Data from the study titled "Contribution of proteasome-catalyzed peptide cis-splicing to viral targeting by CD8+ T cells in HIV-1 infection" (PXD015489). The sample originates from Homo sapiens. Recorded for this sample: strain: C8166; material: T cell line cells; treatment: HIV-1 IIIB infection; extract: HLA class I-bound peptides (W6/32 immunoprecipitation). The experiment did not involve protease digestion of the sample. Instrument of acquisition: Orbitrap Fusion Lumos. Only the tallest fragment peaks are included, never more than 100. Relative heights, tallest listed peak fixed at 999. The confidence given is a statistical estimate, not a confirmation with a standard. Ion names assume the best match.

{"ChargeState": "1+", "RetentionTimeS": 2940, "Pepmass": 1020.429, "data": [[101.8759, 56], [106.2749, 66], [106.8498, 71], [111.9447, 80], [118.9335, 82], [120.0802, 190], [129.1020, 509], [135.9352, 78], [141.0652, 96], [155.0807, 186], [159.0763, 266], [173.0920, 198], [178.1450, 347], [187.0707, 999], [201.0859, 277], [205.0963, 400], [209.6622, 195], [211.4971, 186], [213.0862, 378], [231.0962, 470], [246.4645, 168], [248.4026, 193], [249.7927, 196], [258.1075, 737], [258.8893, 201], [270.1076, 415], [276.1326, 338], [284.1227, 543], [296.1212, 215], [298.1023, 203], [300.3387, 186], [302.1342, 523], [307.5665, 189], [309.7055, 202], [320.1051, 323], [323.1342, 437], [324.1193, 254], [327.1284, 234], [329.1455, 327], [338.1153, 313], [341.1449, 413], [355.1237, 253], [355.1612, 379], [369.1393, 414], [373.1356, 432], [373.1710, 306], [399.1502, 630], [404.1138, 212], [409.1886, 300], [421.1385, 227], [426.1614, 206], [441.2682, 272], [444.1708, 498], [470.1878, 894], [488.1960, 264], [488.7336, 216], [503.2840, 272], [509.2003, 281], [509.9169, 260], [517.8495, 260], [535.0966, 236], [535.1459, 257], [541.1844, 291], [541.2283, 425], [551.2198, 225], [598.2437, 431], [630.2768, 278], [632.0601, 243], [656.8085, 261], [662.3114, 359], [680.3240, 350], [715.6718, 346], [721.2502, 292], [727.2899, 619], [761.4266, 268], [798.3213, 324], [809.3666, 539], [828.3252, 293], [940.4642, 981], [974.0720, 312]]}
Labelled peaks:
y1	205.0963
y2	276.1326
b2	187.0707
b3	258.1075
b4	373.1356
b5	444.1708
b5-H2O	426.1614
b8-H2O	727.2899
b9-H2O	798.3213
a2	159.0763
Match: GEADATEAAW [0.95]
Matched intensity: 19% | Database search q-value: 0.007 | Neutral mass: 1019.422 Da | Stretches of unproven order: G1-E2, T6-A8